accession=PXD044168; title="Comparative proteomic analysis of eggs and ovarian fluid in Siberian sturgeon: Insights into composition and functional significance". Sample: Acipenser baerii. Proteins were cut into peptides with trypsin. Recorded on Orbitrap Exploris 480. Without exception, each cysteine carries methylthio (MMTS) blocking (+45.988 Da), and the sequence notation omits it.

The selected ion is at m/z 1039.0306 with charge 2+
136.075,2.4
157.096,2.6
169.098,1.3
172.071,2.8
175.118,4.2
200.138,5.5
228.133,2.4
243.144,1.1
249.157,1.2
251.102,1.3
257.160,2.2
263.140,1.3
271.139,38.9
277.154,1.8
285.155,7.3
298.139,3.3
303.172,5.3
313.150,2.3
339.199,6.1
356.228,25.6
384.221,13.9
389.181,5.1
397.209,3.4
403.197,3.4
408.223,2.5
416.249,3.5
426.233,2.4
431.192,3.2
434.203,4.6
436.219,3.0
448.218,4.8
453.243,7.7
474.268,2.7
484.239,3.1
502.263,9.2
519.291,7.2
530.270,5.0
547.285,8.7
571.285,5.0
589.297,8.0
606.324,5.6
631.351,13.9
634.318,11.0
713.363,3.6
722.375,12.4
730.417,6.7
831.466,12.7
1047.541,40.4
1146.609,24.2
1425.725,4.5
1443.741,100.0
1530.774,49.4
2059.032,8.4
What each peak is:
  175.118 y1+ +R
  631.351 y5+
  730.417 y6+ +V
  831.466 y7+ +T
  1047.541 y9+ +SE
  1146.609 y10+ +V
  1443.741 y13+ +PAE
  722.375 y13++
  1530.774 y14+ +S
  157.096 b2+ +VG
  271.139 b3+ +N
  384.221 b4+ +I
  547.285 b5+ +Y
  634.318 b6+ +S
  1425.725 y13-H2O+
  713.363 b7-H2O+
  243.144 a3+
  356.228 a4+
  519.291 a5+
  606.324 a6+
  169.098 int(PA)
  172.071 int(GN)
  200.138 int(NI-CO)
  228.133 int(NI)
  249.157 int(IY-CO)
  251.102 int(YS)
  277.154 int(IY)
  285.155 int(GNI)
  298.139 int(PAE)
  397.209 int(PAEV)
  448.218 int(GNIY)
  484.239 int(PAEVS)
  136.075 imm(Y)
Best match: VGNIYSPAEVSETVTNIQR
Probability correct: 99%
Not ruled out: none
Modifications: none | Formula: C89H145N25O32 | Calculated mass: 2076.0487 Da | Precursor mass error: -1.0 ppm | Intensity explained: 82% | Order not fixed by the main ion series: V1-G2, P7-E9, S11-E12, T15-Q18